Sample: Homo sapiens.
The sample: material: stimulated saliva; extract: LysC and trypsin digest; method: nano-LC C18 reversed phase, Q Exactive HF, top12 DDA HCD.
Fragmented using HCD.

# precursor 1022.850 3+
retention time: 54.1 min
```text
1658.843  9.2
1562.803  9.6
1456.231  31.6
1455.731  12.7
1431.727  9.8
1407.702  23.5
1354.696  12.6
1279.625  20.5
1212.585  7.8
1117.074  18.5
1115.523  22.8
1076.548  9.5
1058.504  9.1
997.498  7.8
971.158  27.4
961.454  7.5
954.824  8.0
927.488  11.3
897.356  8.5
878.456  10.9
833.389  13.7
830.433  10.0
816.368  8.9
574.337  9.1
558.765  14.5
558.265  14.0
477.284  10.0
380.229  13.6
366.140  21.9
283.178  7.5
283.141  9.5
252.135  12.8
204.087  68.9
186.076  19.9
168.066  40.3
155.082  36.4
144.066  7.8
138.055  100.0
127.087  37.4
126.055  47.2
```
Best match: GPPPQGGNKPQGPPPPGKPQGPPPQGDNKSR via the M+1 peak - 25% / GPPPQGGN[Deamidated]KPQGPPPPGKPQGPPPQGDNKSR - 20% / GPPPQ[Deamidated]GGNKPQGPPPPGKPQGPPPQGDNKSR - 10%
Observed mass: 3065.528 Da (M+1 peak)
Matched peaks, taking the likeliest candidate: a2+ (127.087), b2+ (155.082), b3+ (252.135), int(PQG) (283.141), int(PGK) (283.178), int(PPGK) (380.229), int(PPPGK) (477.284), int(PPPPGK) (574.337), y16++ (830.433), y18++ (927.488), y22++ (1117.074), y28++ (1407.702), y29++ (1456.231), y15+ (1562.803)